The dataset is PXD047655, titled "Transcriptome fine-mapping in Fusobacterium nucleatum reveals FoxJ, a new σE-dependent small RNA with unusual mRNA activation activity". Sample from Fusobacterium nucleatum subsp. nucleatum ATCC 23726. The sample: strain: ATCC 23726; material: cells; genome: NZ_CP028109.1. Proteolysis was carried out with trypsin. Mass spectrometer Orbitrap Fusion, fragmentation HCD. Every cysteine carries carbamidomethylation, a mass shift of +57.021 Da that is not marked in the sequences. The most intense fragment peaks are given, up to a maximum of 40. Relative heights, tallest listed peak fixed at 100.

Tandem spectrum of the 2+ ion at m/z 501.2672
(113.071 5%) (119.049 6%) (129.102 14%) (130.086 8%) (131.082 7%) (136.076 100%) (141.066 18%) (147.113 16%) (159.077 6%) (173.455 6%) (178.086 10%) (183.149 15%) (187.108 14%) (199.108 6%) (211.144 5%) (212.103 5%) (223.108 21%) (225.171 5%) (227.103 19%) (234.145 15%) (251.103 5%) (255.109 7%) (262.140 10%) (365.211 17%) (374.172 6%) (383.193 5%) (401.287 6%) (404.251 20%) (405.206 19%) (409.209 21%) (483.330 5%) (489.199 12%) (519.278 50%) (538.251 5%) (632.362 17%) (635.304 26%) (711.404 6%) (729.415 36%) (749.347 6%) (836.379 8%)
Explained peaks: y1 = 147.113, y2 = 234.145, y4 = 404.251, y5 = 519.278, y6 = 632.362, y7 = 729.415, y7²⁺ = 365.211, b2 = 159.077, y1-H2O = 129.102, y1-NH3 = 130.086, y7-H2O = 711.404, b2-H2O = 141.066, b3-H2O = 255.109, a2 = 131.082, internal-PIN[+0.9840]G = 383.193
Match: GTNPIN[+0.9840]GLSK
Estimated confidence: high, 99%
Other candidates: nothing close
Modified residues: deamidation on N6
Bond coverage: 7 of 9
Protein's organism: Fusobacterium nucleatum
Residues whose order the peaks leave open: G1-T2, G7-L8